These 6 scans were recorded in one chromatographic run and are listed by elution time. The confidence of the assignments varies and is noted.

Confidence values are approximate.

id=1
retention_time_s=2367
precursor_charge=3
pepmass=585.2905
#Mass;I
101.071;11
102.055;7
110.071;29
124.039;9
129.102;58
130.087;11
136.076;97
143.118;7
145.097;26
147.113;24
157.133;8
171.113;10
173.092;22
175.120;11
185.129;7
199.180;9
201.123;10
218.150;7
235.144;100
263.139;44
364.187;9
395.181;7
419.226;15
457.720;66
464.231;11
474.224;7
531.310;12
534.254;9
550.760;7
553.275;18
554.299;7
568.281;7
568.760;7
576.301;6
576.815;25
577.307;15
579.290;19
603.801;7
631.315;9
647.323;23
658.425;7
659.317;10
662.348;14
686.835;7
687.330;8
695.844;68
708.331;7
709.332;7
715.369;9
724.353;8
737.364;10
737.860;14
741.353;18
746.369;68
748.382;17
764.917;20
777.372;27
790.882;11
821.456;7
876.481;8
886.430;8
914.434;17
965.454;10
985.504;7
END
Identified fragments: 147.113 (y1), 218.150 (y2), 419.226 (y4), 534.254 (y5), 748.382 (y7), 876.481 (y8), 553.275 (y10²⁺), 603.801 (y11²⁺), 695.844 (y13²⁺), 464.231 (y13³⁺), 746.369 (y14²⁺), 263.139 (b2), 364.187 (b3), 129.102 (y1-H2O), 130.087 (y1-NH3), 201.123 (y2-NH3), 686.835 (y13-H2O²⁺), 687.330 (y13-NH3²⁺), 737.364 (y14-H2O²⁺), 737.860 (y14-NH3²⁺), 631.315 (b6-H2O), 659.317 (b12-H2O²⁺), 235.144 (a2), 579.290 (precursor-H2O³⁺), 136.076 (Y immonium)
Candidate: YVTPSTNN[Deamidated]KTIDSNAK
Chance of being right: 0.55
Runners-up: YVTPSTN[Deamidated]NKTLDSNAK - 0.25; YVTPSTNN[Deamidated]KTLDSNAK - 0.20

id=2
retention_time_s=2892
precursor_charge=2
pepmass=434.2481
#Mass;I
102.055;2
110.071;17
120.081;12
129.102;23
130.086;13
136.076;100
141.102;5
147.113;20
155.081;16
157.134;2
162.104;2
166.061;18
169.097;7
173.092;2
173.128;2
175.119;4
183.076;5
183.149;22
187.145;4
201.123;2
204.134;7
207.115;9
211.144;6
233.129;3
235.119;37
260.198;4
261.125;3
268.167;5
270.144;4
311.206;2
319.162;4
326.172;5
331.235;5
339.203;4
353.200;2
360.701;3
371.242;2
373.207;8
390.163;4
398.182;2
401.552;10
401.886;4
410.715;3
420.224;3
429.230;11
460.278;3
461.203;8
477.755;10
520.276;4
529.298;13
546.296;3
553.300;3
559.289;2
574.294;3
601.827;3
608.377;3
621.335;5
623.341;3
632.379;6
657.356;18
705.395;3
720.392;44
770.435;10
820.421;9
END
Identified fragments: 147.113 (y1), 204.134 (y2), 319.162 (y3), 529.298 (y5), 657.356 (y7), 770.435 (y8), 211.144 (b2), 268.167 (b3), 339.203 (b4), 129.102 (y1-H2O), 130.086 (y1-NH3), 183.149 (a2), 311.206 (a4), 326.172 (int(PLD))
Candidate: PLGAPLDGK
Chance of being right: 0.99
Intensity explained: 26%; Backbone bonds with an ion: 7 of 8; From protein: ATP synthase subunit alpha (atpA, A0A6N2U709); Position in protein: 112-120

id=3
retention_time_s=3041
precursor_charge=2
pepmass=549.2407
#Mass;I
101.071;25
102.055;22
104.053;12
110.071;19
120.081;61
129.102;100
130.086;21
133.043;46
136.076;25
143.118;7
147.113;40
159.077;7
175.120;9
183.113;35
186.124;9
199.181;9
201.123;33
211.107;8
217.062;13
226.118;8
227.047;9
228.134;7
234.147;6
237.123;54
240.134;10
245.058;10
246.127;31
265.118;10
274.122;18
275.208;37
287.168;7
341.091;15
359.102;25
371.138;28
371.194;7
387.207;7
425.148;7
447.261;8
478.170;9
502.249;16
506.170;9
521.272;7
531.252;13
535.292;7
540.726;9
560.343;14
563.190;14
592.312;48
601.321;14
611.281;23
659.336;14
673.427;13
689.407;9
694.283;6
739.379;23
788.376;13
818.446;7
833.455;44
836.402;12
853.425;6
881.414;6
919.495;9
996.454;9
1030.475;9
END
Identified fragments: 147.113 (y1), 275.208 (y2), 535.292 (y4), 592.312 (y5), 739.379 (y6), 853.425 (y7), 245.058 (b2), 359.102 (b3), 506.170 (b4), 563.190 (b5), 129.102 (y1-H2O), 130.086 (y1-NH3), 836.402 (y7-NH3), 227.047 (b2-H2O), 341.091 (b3-H2O), 217.062 (a2), 540.726 (precursor-NH3²⁺), 102.055 (E immonium), 104.053 (M immonium), 120.081 (F immonium)
Candidate: C[Pyro-carbamidomethyl]TNFGMEKK
Chance of being right: 0.75
Runners-up: something else - 0.25

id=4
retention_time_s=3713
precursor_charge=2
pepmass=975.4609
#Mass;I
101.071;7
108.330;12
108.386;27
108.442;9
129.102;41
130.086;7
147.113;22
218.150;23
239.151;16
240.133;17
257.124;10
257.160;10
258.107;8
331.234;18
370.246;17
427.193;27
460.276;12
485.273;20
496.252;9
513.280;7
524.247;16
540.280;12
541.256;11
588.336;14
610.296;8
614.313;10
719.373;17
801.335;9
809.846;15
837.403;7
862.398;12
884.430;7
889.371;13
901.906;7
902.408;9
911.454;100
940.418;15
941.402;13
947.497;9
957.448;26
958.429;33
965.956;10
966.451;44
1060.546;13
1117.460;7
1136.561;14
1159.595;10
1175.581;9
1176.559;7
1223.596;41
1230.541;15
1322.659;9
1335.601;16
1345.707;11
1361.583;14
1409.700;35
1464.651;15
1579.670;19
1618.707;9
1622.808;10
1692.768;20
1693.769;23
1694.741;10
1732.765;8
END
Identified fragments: 147.113 (y1), 218.150 (y2), 331.234 (y3), 460.276 (y4), 588.336 (y5), 719.373 (y6), 1060.546 (y9), 1175.581 (y10), 1335.601 (y11), 1464.651 (y12), 1579.670 (y13), 1692.768 (y14), 257.160 (b2), 370.246 (b3), 485.273 (b4), 614.313 (b5), 889.371 (b7), 1117.460 (b9), 1230.541 (b10), 1361.583 (b11), 809.846 (b13²⁺), 901.906 (b15²⁺), 129.102 (y1-H2O), 130.086 (y1-NH3), 902.408 (y15-NH3²⁺), 239.151 (b2-H2O), 240.133 (b2-NH3), 801.335 (b13-NH3²⁺), 965.956 (precursor-H2O²⁺), 966.451 (precursor-NH3²⁺), 258.107 (int(QE)), 101.071 (Q immonium), 1693.769 (y14 isotope)
Candidate: KQIDEC[Carbamidomethyl]DNNLMQELAK selected as M+1
Chance of being right: 0.99
Intensity explained: 49%; Backbone bonds with an ion: 13 of 15

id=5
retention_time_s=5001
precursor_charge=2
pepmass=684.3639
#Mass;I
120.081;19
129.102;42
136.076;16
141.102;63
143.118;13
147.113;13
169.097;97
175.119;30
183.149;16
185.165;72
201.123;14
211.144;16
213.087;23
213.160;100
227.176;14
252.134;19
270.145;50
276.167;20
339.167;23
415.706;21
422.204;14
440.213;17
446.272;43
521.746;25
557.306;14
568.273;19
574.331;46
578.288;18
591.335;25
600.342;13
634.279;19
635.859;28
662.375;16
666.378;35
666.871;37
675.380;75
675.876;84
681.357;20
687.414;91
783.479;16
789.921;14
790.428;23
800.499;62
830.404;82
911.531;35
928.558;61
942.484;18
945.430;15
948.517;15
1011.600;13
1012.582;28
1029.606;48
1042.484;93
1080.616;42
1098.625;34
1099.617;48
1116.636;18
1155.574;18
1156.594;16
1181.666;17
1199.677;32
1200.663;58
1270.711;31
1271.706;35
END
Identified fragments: 147.113 (y1), 634.279 (y5), 830.404 (y7), 415.706 (y7²⁺), 945.430 (y8), 1042.484 (y9), 521.746 (y9²⁺), 1155.574 (y10), 578.288 (y10²⁺), 213.160 (b2), 129.102 (y1-H2O), 185.165 (a2), 120.081 (F immonium)
Candidate: VILPDPVFN[Ammonia-loss]DQK
Chance of being right: 0.45
Runners-up: VILPDPVFNDQ[Ammonia-loss]K - 0.30; something else - 0.25

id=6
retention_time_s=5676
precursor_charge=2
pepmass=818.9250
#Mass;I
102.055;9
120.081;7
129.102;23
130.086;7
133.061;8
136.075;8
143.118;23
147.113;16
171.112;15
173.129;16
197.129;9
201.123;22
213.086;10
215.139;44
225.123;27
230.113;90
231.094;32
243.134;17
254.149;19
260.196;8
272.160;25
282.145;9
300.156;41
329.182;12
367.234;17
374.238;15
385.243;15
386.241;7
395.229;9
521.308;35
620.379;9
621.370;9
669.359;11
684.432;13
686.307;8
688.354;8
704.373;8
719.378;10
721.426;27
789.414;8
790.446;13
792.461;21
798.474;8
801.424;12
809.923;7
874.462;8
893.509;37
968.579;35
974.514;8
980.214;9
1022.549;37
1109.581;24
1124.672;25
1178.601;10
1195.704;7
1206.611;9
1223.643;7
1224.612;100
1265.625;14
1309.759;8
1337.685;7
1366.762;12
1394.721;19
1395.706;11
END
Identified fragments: 147.113 (y1), 260.196 (y2), 374.238 (y3), 521.308 (y4), 620.379 (y5), 721.426 (y6), 792.461 (y7), 893.509 (y8), 1022.549 (y9), 1109.581 (y10), 1224.612 (y11), 1337.685 (y12), 669.359 (y12²⁺), 1394.721 (y13), 243.134 (b2), 300.156 (b3), 129.102 (y1-H2O), 130.086 (y1-NH3), 1206.611 (y11-H2O), 225.123 (b2-H2O), 282.145 (b3-H2O), 395.229 (b4-H2O), 102.055 (a1), 215.139 (a2), 272.160 (a3), 809.923 (precursor-H2O²⁺), 143.118 (int(LG-CO)), 171.112 (int(LG)), 173.129 (int(TV-CO)), 201.123 (int(TV)), 120.081 (F immonium)
Candidate: ELGLN[Deamidated]SETATVFNLK
Chance of being right: 0.99
Intensity explained: 59%; Backbone bonds with an ion: 13 of 14

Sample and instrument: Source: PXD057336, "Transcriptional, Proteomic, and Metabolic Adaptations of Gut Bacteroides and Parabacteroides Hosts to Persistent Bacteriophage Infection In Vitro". Enzyme: trypsin. Instrument used: Orbitrap Exploris 480. Fragmentation used: HCD.